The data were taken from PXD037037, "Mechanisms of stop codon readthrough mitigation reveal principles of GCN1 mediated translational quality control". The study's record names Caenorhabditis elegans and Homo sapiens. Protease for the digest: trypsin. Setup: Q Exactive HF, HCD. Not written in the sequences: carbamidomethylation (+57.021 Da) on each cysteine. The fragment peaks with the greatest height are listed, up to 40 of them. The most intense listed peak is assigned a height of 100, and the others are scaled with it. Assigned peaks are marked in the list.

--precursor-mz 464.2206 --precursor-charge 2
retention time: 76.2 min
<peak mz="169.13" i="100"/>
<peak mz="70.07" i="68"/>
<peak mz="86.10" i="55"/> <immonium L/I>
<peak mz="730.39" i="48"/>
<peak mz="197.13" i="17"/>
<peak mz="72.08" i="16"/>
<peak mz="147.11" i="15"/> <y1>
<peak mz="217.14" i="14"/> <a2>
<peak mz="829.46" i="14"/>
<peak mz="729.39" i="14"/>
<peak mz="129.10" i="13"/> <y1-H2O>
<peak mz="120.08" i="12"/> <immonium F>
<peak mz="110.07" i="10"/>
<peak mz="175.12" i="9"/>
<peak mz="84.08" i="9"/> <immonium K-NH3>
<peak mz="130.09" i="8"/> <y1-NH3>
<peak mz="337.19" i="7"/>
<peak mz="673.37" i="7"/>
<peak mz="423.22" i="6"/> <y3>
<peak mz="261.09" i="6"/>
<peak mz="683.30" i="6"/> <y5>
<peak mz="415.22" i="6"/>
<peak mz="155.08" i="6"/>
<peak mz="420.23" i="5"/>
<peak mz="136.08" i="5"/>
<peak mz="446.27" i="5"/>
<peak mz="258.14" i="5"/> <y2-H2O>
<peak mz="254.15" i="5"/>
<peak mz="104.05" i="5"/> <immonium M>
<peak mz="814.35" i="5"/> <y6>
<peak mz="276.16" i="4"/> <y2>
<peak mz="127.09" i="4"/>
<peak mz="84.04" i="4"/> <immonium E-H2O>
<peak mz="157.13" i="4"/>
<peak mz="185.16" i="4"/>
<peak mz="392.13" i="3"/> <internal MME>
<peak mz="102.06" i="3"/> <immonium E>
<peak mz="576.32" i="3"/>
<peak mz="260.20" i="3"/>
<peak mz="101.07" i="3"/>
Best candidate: IMMEFEK
P(correct): 99%
Modifications: none | Calculated monoisotopic mass: 926.4242 Da | Error: +2.7 ppm | Explained intensity: 31% | Cleavages seen: 5 of 6 | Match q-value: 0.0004 | Source protein: Charged multivesicular body protein 2a (vps-2, Q9U2F6) | Residues: 125-131 | Organism: Caenorhabditis elegans | Residues the ladder does not order: M3-E4